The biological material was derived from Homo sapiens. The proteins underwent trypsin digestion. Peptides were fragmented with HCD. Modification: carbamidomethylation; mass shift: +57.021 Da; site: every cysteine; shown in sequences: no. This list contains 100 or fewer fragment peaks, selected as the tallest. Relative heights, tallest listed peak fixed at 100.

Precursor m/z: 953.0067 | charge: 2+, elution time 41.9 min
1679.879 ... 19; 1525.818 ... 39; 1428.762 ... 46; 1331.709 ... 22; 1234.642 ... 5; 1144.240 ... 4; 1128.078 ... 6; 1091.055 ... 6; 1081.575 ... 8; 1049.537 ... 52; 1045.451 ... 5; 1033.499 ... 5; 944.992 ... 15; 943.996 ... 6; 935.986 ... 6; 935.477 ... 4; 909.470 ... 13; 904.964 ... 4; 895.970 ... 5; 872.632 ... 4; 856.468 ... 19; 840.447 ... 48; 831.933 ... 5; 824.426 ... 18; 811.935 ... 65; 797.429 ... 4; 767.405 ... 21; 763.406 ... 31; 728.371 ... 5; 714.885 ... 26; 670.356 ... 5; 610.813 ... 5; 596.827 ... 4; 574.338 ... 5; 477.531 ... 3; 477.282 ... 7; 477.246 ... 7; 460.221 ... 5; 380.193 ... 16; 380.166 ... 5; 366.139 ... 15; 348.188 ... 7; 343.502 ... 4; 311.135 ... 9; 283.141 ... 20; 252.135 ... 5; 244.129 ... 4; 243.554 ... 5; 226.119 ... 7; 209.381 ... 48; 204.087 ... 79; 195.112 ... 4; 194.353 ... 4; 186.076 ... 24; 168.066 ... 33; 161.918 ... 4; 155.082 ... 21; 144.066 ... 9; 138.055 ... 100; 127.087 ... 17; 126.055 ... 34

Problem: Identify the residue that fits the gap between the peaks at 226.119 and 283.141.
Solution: Gap of 57.022 observed, consistent with residue mass 57.021 for glycine (G).

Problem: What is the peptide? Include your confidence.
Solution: PQGPPPPGKPQGPPPQGGSK (0.99)

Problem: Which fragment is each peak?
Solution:
ion	m/z
int GP-CO	127.087
int GP	155.082
int PP	195.112
b2	226.119
int GPP	252.135
b3	283.141
y4	348.188
b4	380.193
b5-NH3	460.221
b5	477.246
int PPPGK	477.282
int PPPPGK	574.338
y7	670.356
y15²⁺	714.885
b8	728.371
y16²⁺	763.406
y8	767.405
y17²⁺	811.935
y9	824.426
y18-NH3²⁺	831.933
y18²⁺	840.447
b9	856.468
y19-NH3²⁺	895.970
p-H2O²⁺	943.996
y11	1049.537
b11	1081.575
y13	1234.642
y14	1331.709
y15	1428.762
y16	1525.818
y18	1679.879

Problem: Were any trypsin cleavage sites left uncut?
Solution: None were missed.

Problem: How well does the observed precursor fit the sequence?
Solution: Theoretical m/z 953.0025; mass error +4.4 ppm.

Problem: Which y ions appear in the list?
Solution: y4, y7, y8, y9, y11, y13, y14, y15, y16, y17 and y18.

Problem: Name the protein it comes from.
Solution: Basic salivary proline-rich protein 2 (PRB2, P02812), residues 274 to 293.